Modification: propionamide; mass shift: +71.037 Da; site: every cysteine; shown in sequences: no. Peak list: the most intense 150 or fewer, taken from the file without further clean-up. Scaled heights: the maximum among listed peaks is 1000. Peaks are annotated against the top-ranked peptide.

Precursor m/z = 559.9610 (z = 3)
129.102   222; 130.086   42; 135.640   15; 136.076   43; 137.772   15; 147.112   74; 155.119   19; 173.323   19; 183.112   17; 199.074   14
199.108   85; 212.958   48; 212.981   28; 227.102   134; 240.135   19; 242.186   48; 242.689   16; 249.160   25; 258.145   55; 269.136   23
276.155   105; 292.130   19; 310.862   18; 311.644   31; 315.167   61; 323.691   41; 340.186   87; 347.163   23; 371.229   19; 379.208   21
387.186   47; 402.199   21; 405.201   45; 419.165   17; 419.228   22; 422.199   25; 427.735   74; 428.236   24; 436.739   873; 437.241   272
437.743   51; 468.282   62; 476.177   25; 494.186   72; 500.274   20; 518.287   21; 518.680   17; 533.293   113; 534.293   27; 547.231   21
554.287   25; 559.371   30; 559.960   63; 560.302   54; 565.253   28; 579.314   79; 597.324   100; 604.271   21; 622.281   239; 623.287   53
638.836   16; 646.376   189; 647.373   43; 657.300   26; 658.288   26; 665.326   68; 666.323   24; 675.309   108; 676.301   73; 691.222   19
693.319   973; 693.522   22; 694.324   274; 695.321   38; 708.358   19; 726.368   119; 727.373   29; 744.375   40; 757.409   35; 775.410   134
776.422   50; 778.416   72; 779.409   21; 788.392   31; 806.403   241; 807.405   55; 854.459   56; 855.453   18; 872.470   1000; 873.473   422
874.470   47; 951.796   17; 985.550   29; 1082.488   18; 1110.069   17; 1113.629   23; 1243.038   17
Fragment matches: -
ID: no confident match
Neutral mass: 1676.861 Da

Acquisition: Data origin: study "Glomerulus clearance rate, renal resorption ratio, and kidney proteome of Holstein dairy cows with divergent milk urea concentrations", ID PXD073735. The sample was prepared from Bos taurus. Proteins were digested with trypsin. What were the spectra measured on? Q Exactive HF.